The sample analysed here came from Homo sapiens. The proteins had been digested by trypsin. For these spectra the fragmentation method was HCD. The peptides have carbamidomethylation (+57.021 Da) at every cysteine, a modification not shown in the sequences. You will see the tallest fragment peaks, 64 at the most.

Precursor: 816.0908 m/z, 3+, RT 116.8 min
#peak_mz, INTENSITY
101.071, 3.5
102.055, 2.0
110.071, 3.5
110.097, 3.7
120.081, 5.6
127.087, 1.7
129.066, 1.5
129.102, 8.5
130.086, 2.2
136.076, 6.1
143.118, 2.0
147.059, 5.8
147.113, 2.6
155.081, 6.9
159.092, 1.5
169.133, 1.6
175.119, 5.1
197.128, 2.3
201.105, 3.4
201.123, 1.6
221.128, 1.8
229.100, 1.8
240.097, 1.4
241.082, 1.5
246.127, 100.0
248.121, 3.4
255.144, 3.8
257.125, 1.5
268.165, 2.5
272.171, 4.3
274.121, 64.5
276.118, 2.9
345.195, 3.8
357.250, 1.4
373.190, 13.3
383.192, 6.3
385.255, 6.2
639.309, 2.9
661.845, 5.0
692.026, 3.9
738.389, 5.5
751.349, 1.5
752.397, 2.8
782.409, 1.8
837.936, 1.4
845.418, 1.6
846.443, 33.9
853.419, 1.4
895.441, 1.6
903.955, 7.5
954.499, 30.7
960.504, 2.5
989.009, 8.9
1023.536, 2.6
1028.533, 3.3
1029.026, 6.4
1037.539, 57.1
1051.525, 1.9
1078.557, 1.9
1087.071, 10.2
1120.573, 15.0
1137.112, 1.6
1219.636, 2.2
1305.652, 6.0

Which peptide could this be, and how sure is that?
[Carbamyl]-MVVPGLDGAQIPRDPSQQELPR (confidence 99%)

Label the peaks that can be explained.
101.071 (immonium Q), 102.055 (immonium E), 127.087 (internal-PG-CO), 129.066 (internal-GA), 147.059 (a1), 155.081 (internal-PG), 169.133 (internal-VP-CO), 175.119 (y1), 197.128 (internal-VP), 246.127 (a2), 255.144 (y2-NH3), 257.125 (internal-QQ), 268.165 (internal-PGL), 272.171 (y2), 274.121 (b2), 345.195 (a3), 373.190 (b3), 383.192 (internal-PGLD), 385.255 (y3), 661.845 (y11 2+), 692.026 (y19 3+), 752.397 (y6-H2O), 782.409 (y13 2+), 837.936 (y15-NH3 2+), 846.443 (y15 2+), 895.441 (y16-NH3 2+), 903.955 (y16 2+), 954.499 (y8), 960.504 (y17 2+), 989.009 (y18 2+), 1028.533 (y19-H2O 2+), 1029.026 (y19-NH3 2+), 1037.539 (y19 2+), 1078.557 (y20-NH3 2+), 1087.071 (y20 2+), 1305.652 (y11-NH3)